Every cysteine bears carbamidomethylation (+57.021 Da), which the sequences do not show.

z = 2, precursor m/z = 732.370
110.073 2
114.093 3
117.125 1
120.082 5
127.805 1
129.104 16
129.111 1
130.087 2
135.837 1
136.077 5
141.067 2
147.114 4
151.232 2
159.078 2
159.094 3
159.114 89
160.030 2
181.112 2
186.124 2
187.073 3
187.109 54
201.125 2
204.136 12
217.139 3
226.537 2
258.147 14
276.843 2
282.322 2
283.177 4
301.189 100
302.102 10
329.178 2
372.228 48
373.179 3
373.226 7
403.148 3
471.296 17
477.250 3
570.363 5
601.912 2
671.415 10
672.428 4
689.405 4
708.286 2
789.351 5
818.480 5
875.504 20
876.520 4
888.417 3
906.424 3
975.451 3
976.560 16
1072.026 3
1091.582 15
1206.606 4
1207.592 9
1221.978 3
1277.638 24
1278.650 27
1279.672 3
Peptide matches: {"SVAN[Deamidated]DTGFTVVAPGK": "highly likely, 90%"}
Monoisotopic mass: 1462.7304 Da
Protein match: Cathepsin L2 (CTSV, O60911)
Residues: 218-232
Protein's organism: Homo sapiens
Precursor neutral mass: 1462.725 Da
Ions assigned:
301.189 y3
159.114 a2
187.109 b2
372.228 y4
1278.650 y13 iso1
1277.638 y13
875.504 y9
471.296 y5
129.104 y1-18
976.560 y10
1091.582 y11
258.147 b3
204.136 y2
671.415 y7
302.102 int(AN[Deamidated]D)
818.480 y8
120.082 Imm-F
570.363 y6
147.114 y1
1206.606 y12
283.177 y3-18
187.073 int(AN[Deamidated])
373.179 b4
975.451 b10-18
403.148 int(AN[Deamidated]DT)
186.124 y2-18
130.087 y1-17
201.125 int(TV)
159.078 int(TG)
141.067 int(TG-18)

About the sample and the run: The specimen is from Homo sapiens. The spectra were recorded with HCD fragmentation.